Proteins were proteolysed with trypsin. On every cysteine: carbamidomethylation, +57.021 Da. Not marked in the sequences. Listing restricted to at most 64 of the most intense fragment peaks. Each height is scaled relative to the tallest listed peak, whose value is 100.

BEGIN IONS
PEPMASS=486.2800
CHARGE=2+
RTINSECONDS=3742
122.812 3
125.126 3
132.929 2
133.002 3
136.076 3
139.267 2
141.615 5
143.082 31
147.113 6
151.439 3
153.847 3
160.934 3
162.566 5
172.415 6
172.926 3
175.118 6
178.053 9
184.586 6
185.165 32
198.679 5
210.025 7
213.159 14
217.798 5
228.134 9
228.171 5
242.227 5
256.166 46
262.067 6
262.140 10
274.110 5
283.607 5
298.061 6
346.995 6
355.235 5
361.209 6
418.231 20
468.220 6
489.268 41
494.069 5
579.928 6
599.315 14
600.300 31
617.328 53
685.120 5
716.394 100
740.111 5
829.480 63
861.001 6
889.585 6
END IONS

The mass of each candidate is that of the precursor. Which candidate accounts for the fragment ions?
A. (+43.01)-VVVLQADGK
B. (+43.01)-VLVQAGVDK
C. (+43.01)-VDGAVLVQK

Answer: B
Matched fragment ions of the b and y series: 3 for A, 11 for B and 3 for C.

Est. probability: 85%
What each peak is:
716.394: y7
829.480: y8
617.328: y6
256.166: b2
489.268: y5
185.165: int. LV-CO
143.082: b1
600.300: y6-NH3
418.231: y4
213.159: int. LV
599.315: y6-H2O
262.140: y2
228.134: int. VQ
361.209: y3
147.113: y1
355.235: b3
228.171: a2